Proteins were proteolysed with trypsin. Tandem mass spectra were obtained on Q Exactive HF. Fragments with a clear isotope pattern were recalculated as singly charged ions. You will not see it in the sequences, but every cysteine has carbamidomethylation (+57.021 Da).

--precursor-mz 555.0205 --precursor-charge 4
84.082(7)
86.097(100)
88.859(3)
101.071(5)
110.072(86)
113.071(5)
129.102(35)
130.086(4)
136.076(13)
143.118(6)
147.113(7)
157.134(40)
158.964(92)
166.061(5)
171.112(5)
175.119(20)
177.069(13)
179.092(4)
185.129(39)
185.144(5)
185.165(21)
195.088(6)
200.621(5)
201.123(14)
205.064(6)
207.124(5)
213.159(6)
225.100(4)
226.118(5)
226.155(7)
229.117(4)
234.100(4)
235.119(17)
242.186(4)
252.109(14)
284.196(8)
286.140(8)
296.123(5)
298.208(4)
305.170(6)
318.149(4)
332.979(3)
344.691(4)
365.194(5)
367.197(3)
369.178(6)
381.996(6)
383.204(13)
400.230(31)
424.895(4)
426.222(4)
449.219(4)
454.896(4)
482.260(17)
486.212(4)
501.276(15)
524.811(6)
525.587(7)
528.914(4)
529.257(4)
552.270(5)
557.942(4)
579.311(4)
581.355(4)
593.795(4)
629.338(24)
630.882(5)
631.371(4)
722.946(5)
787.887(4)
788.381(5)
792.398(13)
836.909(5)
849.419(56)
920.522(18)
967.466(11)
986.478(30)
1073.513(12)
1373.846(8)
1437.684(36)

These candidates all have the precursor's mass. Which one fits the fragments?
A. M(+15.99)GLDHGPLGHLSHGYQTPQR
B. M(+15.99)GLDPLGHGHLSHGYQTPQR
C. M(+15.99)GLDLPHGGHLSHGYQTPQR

Answer: C
The number of matched b and y ions is 12 for A, 14 for B and 16 for C.

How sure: 99%
Peak labels: 86.097 is imm L/I | 110.072 is imm H | 849.419 is y7 | 1437.684 is y13 | 400.230 is y3 | 986.478 is y8 | 629.338 is y5 | 175.119 is y1 | 235.119 is internal PH | 482.260 is b5-64 | 501.276 is y4 | 201.123 is internal LS | 252.109 is internal HGG | 383.204 is y3-17 | 136.076 is imm Y | 792.398 is y6 | 177.069 is a2 | 1073.513 is y9 | 286.140 is internal GLD | 525.587 is y14^3+ | 195.088 is internal HG | 369.178 is b4-64 | 143.118 is internal GL-28 | 205.064 is b2 | 171.112 is internal GL | 101.071 is imm Q | 226.118 is internal PQ | 200.621 is y3^2+ | 365.194 is internal GGHL | 207.124 is internal PH-28 | 486.212 is internal HGYQ | 579.311 is b6-64 | 225.100 is internal SH | 318.149 is b3 | 593.795 is y10^2+ | 787.887 is y14^2+ | 557.942 is y15^3+ | 229.117 is internal LD